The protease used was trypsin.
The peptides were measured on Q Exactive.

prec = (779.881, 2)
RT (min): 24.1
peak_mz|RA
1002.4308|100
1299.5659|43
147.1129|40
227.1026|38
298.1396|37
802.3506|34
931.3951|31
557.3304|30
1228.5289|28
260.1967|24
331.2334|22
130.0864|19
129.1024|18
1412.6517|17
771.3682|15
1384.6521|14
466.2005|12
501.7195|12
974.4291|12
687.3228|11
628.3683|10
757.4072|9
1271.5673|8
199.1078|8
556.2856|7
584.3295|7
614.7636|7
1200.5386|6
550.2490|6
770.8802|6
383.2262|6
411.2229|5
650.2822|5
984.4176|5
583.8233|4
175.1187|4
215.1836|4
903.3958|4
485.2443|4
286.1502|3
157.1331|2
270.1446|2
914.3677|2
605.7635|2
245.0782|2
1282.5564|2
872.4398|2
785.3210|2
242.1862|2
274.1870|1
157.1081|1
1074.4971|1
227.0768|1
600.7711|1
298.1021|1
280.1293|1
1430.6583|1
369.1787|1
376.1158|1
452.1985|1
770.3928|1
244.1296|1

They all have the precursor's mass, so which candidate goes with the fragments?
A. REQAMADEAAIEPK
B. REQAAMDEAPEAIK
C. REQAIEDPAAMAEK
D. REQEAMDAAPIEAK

Candidate B. Matched b and y ions per candidate: 15 for A, 22 for B, 5 for C and 10 for D.

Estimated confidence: 0.99
Identified fragments: y1 +K = 147.1129 | y2 +I = 260.1967 | y3 +A = 331.2334 | y5 +PE = 557.3304 | y6 +A = 628.3683 | y7 +E = 757.4072 | y8 +D = 872.4398 | b2 +RE = 286.1502 | b4 +QA = 485.2443 | b5 +A = 556.2856 | b6 +M = 687.3228 | b7 +D = 802.3506 | b8 +E = 931.3951 | b8^2 = 466.2005 | b9 +A = 1002.4308 | b9^2 = 501.7195 | b10^2 +P = 550.2490 | b11 +E = 1228.5289 | b11^2 = 614.7636 | b12 +A = 1299.5659 | b12^2 = 650.2822 | b13 +I = 1412.6517 | y1-H2O = 129.1024 | y1-NH3 = 130.0864 | y2-H2O = 242.1862 | y13-H2O = 1384.6521 | b7-NH3 = 785.3210 | b8-NH3 = 914.3677 | b9-H2O = 984.4176 | b11-H2O^2 = 605.7635 | a8 = 903.3958 | a9 = 974.4291 | a11 = 1200.5386 | a12 = 1271.5673 | precursor-H2O^2 = 770.8802 | precursor-NH3^2 = 771.3682 | int(PE-CO) = 199.1078 | int(PE) = 227.1026 | int(DE) = 245.0782 | int(EAP-H2O) = 280.1293 | int(EAP) = 298.1396 | int(APEA) = 369.1787 | int(MDE) = 376.1158 | int(PEAI) = 411.2229